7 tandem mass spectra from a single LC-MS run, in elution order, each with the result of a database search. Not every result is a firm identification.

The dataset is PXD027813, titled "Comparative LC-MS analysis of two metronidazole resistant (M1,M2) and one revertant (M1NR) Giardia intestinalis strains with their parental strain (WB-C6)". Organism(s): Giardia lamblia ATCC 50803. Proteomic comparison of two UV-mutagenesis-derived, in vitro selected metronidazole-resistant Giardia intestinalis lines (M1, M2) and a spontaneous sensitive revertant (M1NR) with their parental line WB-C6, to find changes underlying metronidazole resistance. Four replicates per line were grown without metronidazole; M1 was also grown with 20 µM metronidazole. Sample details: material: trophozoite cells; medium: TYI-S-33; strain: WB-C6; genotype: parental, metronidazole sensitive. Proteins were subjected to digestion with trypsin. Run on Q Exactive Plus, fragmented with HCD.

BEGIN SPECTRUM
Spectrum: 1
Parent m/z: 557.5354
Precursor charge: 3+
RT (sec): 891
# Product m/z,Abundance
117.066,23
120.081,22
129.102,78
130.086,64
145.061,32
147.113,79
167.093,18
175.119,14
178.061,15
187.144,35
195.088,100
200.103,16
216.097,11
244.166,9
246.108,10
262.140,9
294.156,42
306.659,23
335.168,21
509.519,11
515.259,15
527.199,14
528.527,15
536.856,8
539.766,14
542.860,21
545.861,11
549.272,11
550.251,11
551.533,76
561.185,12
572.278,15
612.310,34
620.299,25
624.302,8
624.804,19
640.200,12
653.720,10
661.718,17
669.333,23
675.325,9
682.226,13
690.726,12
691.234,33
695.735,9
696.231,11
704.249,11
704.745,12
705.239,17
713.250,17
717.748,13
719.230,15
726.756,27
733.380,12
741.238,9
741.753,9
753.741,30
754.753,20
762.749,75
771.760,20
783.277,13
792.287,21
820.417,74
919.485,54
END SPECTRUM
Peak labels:
147.11	y1 +K
262.14	y2 +D
550.25	y5 +SNS
713.25	y12^2
509.52	y13^3 +T
792.29	y14^2 +G
528.53	y14^3
145.06	b2 +SG
246.11	b3 +T
129.10	y1-H2O
130.09	y1-NH3
653.72	y11-H2O^2
704.25	y12-H2O^2
783.28	y14-H2O^2
117.07	a2
551.53	p-H2O^3
704.75	y12-H2O^2 M+1
Interpretation: SGTTC[Carbamidomethyl]VSC[Carbamidomethyl]TESNSDK + a calcium ion in place of two protons (+37.947 Da) (site open) [about even]

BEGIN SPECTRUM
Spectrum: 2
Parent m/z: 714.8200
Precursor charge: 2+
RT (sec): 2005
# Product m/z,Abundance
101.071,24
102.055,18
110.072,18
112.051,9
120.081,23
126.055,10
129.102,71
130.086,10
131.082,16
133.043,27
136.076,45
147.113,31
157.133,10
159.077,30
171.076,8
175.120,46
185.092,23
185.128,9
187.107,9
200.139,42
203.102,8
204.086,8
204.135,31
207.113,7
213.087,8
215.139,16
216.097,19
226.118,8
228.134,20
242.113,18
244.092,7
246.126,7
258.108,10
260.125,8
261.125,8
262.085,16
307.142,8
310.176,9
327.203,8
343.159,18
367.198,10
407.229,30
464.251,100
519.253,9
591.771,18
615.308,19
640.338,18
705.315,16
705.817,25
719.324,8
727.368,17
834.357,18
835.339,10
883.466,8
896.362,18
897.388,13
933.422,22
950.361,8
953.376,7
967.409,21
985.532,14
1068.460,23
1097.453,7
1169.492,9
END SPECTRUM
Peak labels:
147.11	y1 +K
310.18	y2 +Y
407.23	y3 +P
967.41	y7
1068.46	y8 +T
159.08	b2 +TG
260.13	b3 +T
129.10	y1-H2O
130.09	y1-NH3
242.11	b3-H2O
343.16	b4-H2O
131.08	a2
705.82	p-H2O^2
102.06	E immonium
133.04	C(cam) immonium
136.08	Y immonium
Interpretation: TGTTTD[Carbamidomethyl]EC[Carbamidomethyl]VPYK [less likely] / TGTTTDE[Carbamidomethyl]C[Carbamidomethyl]VPYK [less likely]
The peaks do not settle the modification site.

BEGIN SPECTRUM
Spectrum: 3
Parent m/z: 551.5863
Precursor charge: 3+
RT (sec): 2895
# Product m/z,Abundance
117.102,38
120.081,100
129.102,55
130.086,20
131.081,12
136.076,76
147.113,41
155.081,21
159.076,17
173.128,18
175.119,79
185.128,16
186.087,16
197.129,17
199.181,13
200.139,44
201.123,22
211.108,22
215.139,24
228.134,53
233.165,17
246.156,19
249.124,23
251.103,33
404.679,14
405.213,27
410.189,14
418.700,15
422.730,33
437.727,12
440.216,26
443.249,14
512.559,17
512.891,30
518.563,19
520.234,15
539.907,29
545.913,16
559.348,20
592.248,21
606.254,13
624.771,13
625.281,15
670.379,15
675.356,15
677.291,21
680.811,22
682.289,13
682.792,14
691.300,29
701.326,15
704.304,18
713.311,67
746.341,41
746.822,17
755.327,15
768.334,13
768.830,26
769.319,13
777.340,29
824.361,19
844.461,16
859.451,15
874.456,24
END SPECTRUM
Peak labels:
175.12	y1 +R
405.21	y3 +TE
520.23	y4 +D
713.31	y12^2
777.34	y13^2 +Q
518.56	y13^3
228.13	b2 +VQ
704.30	y12-H2O^2
768.33	y13-H2O^2
768.83	y13-NH3^2
211.11	b2-NH3
200.14	a2
545.91	p-NH3^3
Interpretation: VQLETAQVPEDTER and a calcium ion in place of two protons (+37.947 Da), position not fixed by the fragments [about even]

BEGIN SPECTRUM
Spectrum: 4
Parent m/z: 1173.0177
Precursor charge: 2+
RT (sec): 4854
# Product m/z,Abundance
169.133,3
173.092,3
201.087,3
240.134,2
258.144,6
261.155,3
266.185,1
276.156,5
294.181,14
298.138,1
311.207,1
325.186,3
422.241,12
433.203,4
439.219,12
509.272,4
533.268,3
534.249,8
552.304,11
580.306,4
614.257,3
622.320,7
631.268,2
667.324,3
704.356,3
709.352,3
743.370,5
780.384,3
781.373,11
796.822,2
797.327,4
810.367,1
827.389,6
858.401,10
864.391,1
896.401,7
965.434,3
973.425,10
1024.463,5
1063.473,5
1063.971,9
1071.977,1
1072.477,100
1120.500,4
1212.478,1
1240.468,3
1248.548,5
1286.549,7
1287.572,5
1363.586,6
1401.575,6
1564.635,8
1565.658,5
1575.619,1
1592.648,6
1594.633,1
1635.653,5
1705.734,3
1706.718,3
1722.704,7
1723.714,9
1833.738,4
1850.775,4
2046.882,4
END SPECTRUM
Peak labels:
276.16	y2 +EK
439.22	y3 +Y
552.30	y4 +L
667.32	y5 +D
781.37	y6 +N
896.40	y7 +D
1024.46	y8 +Q
1286.55	y10 +DF
1401.58	y11 +D
1564.64	y12 +Y
1635.65	y13 +A
1722.70	y14 +S
1850.78	y15 +Q
2046.88	y17 +PV
1072.48	y18^2 +P
201.09	b2 +AE
298.14	b3 +P
622.32	b6 +PVQ
709.35	b7 +S
780.38	b8 +A
258.14	y2-H2O
1833.74	y15-NH3
1063.47	y18-H2O^2
1063.97	y18-NH3^2
173.09	a2
294.18	int PPV
325.19	int PVQ
422.24	int PPVQ
509.27	int PPVQS
580.31	int PPVQSA
1723.71	y14 M+1
Interpretation: AEPPVQSAYDDFQDNDLYEK via the M+1 peak [almost certain]

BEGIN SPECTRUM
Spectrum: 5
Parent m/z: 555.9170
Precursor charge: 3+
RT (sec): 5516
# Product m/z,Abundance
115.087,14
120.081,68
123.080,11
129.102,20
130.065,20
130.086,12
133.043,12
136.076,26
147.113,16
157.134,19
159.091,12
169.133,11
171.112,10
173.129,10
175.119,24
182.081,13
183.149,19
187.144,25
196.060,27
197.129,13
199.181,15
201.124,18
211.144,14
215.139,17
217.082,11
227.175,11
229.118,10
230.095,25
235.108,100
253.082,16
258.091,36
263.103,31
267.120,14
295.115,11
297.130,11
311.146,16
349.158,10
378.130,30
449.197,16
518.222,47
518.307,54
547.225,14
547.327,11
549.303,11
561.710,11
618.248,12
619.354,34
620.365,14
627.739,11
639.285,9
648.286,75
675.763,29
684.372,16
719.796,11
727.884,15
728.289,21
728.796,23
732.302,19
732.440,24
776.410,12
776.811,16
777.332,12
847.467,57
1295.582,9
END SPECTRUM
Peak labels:
1295.58	y12
518.22	y14^3 +PC[Carbamidomethyl]
211.14	b2 +LP
183.15	a2
133.04	C(cam) immonium
Interpretation: LPC[Carbamidomethyl]PVSDAEVEVELA plus a calcium ion in place of two protons (+37.947 Da), site not determined [about even]

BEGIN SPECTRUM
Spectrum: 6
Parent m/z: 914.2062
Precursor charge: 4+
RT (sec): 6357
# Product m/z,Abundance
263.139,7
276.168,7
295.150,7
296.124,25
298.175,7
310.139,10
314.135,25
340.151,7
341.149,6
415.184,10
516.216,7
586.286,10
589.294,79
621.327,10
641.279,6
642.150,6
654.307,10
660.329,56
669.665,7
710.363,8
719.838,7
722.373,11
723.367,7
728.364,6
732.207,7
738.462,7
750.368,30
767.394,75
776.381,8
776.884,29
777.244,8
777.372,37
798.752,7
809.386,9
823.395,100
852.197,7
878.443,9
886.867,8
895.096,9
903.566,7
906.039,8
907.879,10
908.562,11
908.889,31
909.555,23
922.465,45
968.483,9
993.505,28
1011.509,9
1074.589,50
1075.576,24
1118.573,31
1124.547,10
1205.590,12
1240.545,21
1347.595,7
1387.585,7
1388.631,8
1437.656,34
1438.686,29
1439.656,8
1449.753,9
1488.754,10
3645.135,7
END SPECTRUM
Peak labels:
276.17	y2 +TR
589.29	y5 +PSE
295.15	y5^2
660.33	y6 +A
823.40	y7 +Y
922.47	y8 +V
993.51	y9 +A
1124.55	y10 +M
1437.66	y13 +PSE
654.31	b6
767.39	b7 +L
1074.59	b10 +PPL
1488.75	b14
750.37	b7-NH3
263.14	int VY
296.12	int PTD-H2O
298.18	int PTV
314.14	int PTD
415.18	int PTDT
516.22	int PSEMA
621.33	int PPLPTD
Interpretation: APENLELPPLPTDTPTVSTLEPSEMAVYAPSETR via the M+1 peak [highly likely]

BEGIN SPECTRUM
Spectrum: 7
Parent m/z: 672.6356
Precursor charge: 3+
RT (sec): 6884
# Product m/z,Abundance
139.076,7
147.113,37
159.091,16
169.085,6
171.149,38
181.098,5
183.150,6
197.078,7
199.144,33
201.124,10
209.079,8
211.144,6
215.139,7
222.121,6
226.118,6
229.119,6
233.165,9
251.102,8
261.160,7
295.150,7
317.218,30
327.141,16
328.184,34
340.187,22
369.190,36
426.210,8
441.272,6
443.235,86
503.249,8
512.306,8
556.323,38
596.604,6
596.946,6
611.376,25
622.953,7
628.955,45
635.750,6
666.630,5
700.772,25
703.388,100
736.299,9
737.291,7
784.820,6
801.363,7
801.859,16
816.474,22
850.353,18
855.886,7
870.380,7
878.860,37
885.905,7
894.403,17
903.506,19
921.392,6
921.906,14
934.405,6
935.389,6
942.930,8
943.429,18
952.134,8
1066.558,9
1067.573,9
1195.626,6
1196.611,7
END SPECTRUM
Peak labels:
147.11	y1 +K
317.22	y3 +GL
801.36	y14^2
894.40	y15^2 +W
596.60	y15^3
942.93	y16^2 +P
628.96	y16^3
666.63	p-H2O^3
159.09	W immonium
943.43	y16^2 M+1
Interpretation: MPWYEGPC[Carbamidomethyl]LIDAIDGLK with a calcium ion in place of two protons (+37.947 Da) (unlocalised) [about even]